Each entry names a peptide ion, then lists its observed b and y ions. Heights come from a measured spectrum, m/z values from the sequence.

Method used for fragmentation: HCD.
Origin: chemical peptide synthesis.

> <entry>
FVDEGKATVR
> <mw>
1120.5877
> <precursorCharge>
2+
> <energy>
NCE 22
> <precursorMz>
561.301
m/e|int|label
175.119|0.11|y1
247.144|0.42|b2
274.187|0.04|y2
316.198|0.03|y6^2
362.171|0.24|b3
375.235|0.08|y3
380.719|0.17|y7^2
438.233|1.00|y8^2
446.272|0.23|y4
487.767|0.30|y9^2
491.214|0.17|b4
548.235|0.04|b5
574.367|0.10|y5
631.389|0.40|y6
676.330|0.07|b6
747.367|0.06|b7
760.431|0.24|y7
848.415|0.02|b8
875.458|0.98|y8
947.483|0.08|b9

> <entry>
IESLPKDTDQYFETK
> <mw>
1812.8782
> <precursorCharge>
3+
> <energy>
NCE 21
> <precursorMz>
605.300
m/e|int|label
147.113|0.01|y1
243.134|0.29|b2
248.160|0.03|y2
330.166|0.03|b3
344.171|0.01|y5^2
377.203|0.01|y3
408.200|0.01|y6^2
442.740|0.01|b8^2
443.250|0.01|b4
500.253|0.02|b9^2
524.271|0.03|y4
564.283|0.02|b10^2
637.799|0.01|y10^2
645.814|0.01|b11^2
686.325|0.29|y11^2
687.335|0.08|y5
742.867|0.04|y12^2
783.870|0.01|b13^2
786.383|1.00|y13^2
815.393|0.03|y6
834.394|0.01|b14^2
850.904|0.23|y14^2
884.472|0.01|b8
930.420|0.01|y7
999.499|0.01|b9
1031.468|0.01|y8
1127.558|0.01|b10
1146.495|0.01|y9
1274.590|0.01|y10
1371.643|0.01|y11

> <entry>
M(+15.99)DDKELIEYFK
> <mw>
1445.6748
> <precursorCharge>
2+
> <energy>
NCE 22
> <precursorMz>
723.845
m/e|int|label
147.113|0.56|y1
263.070|0.37|b2
294.181|0.84|y2
378.097|0.47|b3
457.245|0.88|y3
495.726|0.14|b8^2
506.192|0.19|b4
535.300|0.11|y8^2
577.258|0.31|b9^2
586.287|0.64|y4
592.814|1.00|y9^2
635.234|0.21|b5
650.327|0.12|y10^2
699.371|0.36|y5
748.318|0.25|b6
812.455|0.35|y6
861.402|0.52|b7
941.498|0.52|y7
990.445|0.63|b8
1069.593|0.32|y8
1153.508|0.58|b9
1184.620|0.26|y9
1300.577|0.33|b10

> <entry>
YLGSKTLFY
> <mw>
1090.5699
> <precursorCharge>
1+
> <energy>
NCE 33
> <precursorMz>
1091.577
m/e|int|label
277.155|0.44|b2
329.150|0.10|y2
334.176|0.24|b3
421.208|0.30|b4
543.281|0.02|y4
549.303|0.41|b5
650.351|1.00|b6
671.376|0.18|y5
758.408|0.06|y6
763.435|0.67|b7
815.430|0.13|y7
910.503|0.41|b8
928.514|0.08|y8

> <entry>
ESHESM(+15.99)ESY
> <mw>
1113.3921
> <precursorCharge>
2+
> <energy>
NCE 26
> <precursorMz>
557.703
m/e|int|label
182.081|0.94|y1
269.113|1.00|y2
423.650|0.52|b7^2
467.166|0.92|b8^2
717.251|0.45|b6
846.293|0.88|b7
933.325|1.00|b8

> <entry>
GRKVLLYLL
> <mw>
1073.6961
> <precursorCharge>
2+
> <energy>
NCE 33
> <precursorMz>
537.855
m/e|int|label
132.102|0.14|y1
214.130|0.03|b2
245.186|0.41|y2
334.234|0.09|b6^2
415.766|0.37|b7^2
441.293|0.11|b4
472.308|0.19|b8^2
554.377|0.29|b5
667.461|0.71|b6
830.525|1.00|b7
943.609|0.16|b8

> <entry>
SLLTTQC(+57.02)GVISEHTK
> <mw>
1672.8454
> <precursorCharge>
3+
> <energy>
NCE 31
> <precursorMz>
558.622
m/e|int|label
147.113|0.22|y1
201.123|1.00|b2
248.160|0.11|y2
314.207|0.11|b3
357.693|0.07|y6^2
385.219|0.26|y3
415.255|0.03|b4
514.262|0.13|y4
515.753|0.08|y9^2
579.782|0.12|y10^2
601.294|0.75|y5
630.306|0.35|y11^2
680.830|0.28|y12^2
714.378|0.85|y6
737.372|0.25|y13^2
813.446|0.17|y7
861.413|0.05|b8
870.468|0.57|y8
1030.499|0.62|y9
1158.557|0.08|y10
1259.605|0.12|y11

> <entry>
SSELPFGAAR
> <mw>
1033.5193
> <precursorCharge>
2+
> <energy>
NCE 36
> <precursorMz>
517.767
m/e|int|label
175.071|0.08|b2
175.119|0.06|y1
246.156|0.01|y2
304.114|0.15|b3
309.672|0.12|y6^2
317.193|0.01|y3
366.214|0.01|y7^2
374.215|0.08|y4
417.198|0.01|b4
521.283|0.11|y5
618.336|1.00|y6
731.420|0.10|y7
860.462|0.06|y8
947.495|0.01|y9

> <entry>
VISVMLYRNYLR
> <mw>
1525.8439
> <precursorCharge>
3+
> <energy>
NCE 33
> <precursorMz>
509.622
m/e|int|label
175.119|0.11|y1
213.160|0.08|b2
288.203|0.02|y2
442.741|0.01|y6^2
451.266|0.01|y3
499.283|0.02|y7^2
564.803|0.07|y8^2
565.309|0.04|y4
614.337|0.05|y9^2
657.853|1.00|y10^2
714.395|0.18|y11^2

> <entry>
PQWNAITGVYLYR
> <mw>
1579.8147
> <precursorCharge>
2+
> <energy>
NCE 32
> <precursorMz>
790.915
m/e|int|label
175.119|0.09|y1
226.119|1.00|b2
338.182|0.05|y2
412.198|0.15|b3
451.266|0.06|y3
526.241|0.12|b4
597.278|0.18|b5
614.330|0.14|y4
678.359|0.01|y11^2
710.362|0.04|b6
713.398|0.03|y5
770.420|0.28|y6
811.410|0.01|b7
868.431|0.01|b8
871.467|0.77|y7
967.500|0.02|b9
984.551|0.48|y8
1055.588|0.38|y9
1169.631|0.51|y10
1243.647|0.01|b11
1355.711|0.80|y11
1483.769|0.03|y12

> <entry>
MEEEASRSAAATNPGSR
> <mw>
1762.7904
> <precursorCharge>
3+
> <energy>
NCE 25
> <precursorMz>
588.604
m/e|int|label
175.119|0.01|y1
208.616|0.03|y4^2
261.090|0.30|b2
265.638|0.01|y5^2
316.162|0.03|y6^2
319.172|0.01|y3
351.680|0.01|y7^2
387.199|0.02|y8^2
390.133|0.07|b3
416.225|0.19|y4
417.177|0.02|b7^2
460.693|0.04|b8^2
496.211|0.06|b9^2
519.176|0.03|b4
530.268|0.09|y5
531.730|0.08|b10^2
544.284|0.02|y11^2
567.248|0.06|b11^2
587.800|0.09|y12^2
590.213|0.01|b5
617.772|0.04|b12^2
623.318|0.17|y13^2
631.316|0.12|y6
674.794|0.03|b13^2
687.840|0.27|y14^2
702.353|0.09|y7
752.361|1.00|y15^2
773.390|0.10|y8
816.882|0.38|y16^2
833.346|0.01|b7
844.427|0.01|y9
920.378|0.01|b8
931.459|0.01|y10
991.415|0.03|b9
1062.452|0.03|b10
1133.489|0.03|b11
1234.537|0.01|b12
1348.580|0.01|b13

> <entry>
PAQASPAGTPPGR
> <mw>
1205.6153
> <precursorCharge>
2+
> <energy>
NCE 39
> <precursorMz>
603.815
m/e|int|label
169.097|0.26|b2
175.119|0.10|y1
297.156|0.48|b3
368.193|0.14|b4
376.706|0.06|y8^2
426.246|0.38|y4
455.225|0.09|b5
584.315|0.13|y6
655.352|0.06|y7
752.405|1.00|y8
839.437|0.47|y9
910.474|0.41|y10
1038.533|0.10|y11
1109.570|0.13|y12